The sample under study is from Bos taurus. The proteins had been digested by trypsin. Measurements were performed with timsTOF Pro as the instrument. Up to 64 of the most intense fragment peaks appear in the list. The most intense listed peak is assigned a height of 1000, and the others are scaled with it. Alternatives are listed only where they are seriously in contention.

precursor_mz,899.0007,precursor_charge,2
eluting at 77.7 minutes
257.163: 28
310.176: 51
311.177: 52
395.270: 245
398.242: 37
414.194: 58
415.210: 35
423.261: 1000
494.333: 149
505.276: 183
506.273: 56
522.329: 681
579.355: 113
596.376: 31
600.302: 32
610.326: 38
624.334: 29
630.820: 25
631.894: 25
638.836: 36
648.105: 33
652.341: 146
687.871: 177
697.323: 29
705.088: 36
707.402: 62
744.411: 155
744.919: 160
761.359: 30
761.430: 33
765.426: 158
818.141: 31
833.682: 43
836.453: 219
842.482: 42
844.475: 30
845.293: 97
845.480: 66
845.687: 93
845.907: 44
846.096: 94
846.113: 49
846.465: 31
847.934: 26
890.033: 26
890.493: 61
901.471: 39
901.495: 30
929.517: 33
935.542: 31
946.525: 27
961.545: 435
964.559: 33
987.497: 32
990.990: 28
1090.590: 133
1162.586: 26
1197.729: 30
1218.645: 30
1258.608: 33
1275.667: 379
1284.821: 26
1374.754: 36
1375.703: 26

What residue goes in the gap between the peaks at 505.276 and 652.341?
The spacing comes out at 147.065. That corresponds to phenylalanine (F), residue mass 147.068.

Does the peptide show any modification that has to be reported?
Yes, report cyclisation to pyroglutamate on the N-terminus.

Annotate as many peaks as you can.
y5 = 505.28; y6 +F = 652.34; y7 +L = 765.43; y9 +PV = 961.55; y10 +E = 1090.59; y11 +Q = 1218.65; y12 +G = 1275.67; y13 +V = 1374.75; y13(2+) = 687.87; y14(2+) +L = 744.41; b3 +(pyro)-QVV = 310.18; b4 +L = 423.26; b5 +V = 522.33; b6 +G = 579.36; b7 +Q = 707.40; b8 +E = 836.45; y2-NH3 = 257.16; a5 = 494.33; parent-NH3(2+) = 890.49; int. LVGQ = 398.24; y14(2+) iso1 = 744.92

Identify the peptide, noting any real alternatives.
(pyro)-QVVLVGQEPVLFSGSVR [0.99]

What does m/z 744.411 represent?
Peak at m/z 744.411, assigned y14(2+): the last 14 residues (LVGQEPVLFSGSVR), charge 2+.